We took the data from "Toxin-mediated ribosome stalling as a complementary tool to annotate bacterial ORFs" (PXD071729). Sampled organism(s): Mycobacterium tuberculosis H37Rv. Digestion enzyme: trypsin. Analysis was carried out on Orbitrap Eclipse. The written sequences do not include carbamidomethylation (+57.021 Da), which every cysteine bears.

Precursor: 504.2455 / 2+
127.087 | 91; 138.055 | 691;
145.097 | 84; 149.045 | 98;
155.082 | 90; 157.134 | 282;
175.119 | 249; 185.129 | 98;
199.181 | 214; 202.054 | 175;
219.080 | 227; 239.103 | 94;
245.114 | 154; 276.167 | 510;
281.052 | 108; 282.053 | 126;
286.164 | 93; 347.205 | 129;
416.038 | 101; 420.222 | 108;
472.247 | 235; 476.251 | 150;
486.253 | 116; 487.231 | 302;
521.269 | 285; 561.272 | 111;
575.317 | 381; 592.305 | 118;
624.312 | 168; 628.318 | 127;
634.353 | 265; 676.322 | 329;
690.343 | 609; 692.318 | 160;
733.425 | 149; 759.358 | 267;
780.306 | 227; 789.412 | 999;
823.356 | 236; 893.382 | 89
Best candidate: AM[Oxidation]VDVETAR (very high)
Mods: oxidation on M2 | Chemical formula: C40H70N12O16S | Matched intensity: 34% | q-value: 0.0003 | Protein: Peptidoglycan endopeptidase RipA (ripA, O53168) | Residues: 77-85 | Organism: Mycobacterium tuberculosis | Order taken from the database: A1-M2, T7-A8
Marked peaks: [(155.08, "b2-CH4SO+"), (175.12, "y1+"), (219.08, "b2+"), (347.21, "y3+"), (472.25, "prec-CH4SO++"), (476.25, "y4+"), (575.32, "y5+"), (690.34, "y6+"), (789.41, "y7+")]